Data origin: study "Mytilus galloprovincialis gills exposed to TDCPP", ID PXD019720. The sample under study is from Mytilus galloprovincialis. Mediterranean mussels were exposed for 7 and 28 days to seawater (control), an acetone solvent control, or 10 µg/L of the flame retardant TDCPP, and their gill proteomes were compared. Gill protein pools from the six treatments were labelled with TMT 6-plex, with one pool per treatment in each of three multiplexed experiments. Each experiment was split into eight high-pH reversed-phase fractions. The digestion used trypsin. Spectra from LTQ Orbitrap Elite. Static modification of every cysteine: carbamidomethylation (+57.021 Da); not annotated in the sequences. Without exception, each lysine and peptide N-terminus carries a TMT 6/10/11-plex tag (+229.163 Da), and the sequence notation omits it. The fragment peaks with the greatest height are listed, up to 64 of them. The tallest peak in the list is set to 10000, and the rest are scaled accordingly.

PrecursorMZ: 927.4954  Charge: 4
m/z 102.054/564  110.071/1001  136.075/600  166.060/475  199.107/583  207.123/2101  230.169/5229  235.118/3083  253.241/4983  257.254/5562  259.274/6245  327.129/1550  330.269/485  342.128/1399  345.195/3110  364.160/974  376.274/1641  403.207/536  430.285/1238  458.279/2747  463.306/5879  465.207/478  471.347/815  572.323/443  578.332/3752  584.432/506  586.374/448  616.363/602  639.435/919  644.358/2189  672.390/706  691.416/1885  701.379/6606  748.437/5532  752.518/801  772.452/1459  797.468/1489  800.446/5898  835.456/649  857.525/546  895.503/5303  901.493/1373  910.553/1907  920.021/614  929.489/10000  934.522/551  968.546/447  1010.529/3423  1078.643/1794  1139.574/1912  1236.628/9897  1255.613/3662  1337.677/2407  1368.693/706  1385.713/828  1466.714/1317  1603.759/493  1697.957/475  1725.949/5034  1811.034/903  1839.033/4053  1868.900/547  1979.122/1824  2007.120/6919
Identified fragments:
  376.27 y1 +K
  463.31 y2 +S
  578.33 y3 +D
  691.42 y4 +L
  748.44 y5 +G
  895.50 y6 +F
  1010.53 y7 +D
  1139.57 y8 +E
  1236.63 y9 +P
  1337.68 y10 +T
  1466.71 y11 +E
  1603.76 y12 +H
  1868.90 y15 +PAP
  345.20 b1 +D
  458.28 b2 +I
  644.36 b3 +W
  701.38 b4 +G
  800.45 b5 +V
  929.49 b6 +E
  1255.61 b9 +PND
  1368.69 b10 +I
  1725.95 b11 +K
  1839.03 b12 +L
  920.02 b12^2
  968.55 b13^2 +P
  2007.12 b14 +A
  430.29 a2
  616.36 a3
  772.45 a5
  901.49 a6
  1697.96 a11
  1811.03 a12
  1979.12 a14
  199.11 internal-TP
  207.12 internal-PH-CO
  235.12 internal-PH
  327.13 internal-PND
  342.13 internal-PED
  364.16 internal-PHE
  403.21 internal-PAPH
  465.21 internal-PHET
  471.35 internal-IK
  584.43 internal-IKL
  586.37 internal-DIK
  639.44 internal-KLPA
  797.47 internal-PNDIK
  910.55 internal-PNDIKL
  102.05 immonium E
  110.07 immonium H
  230.17 intact tag
First choice: DIWGVEPNDIKLPAPHETPEDFGLDSK - near certain, 99%
Elemental formula: C160[13C]12H263N36[15N]3O51
Precursor mass error: +0.7 ppm
Matched intensity: 84%
Bonds covered: 24 of 26
From protein: Alpha-1,4 glucan phosphorylase (MGAL_10B047227, A0A8B6CW94)
Order not fixed by the main ion series: P7-D9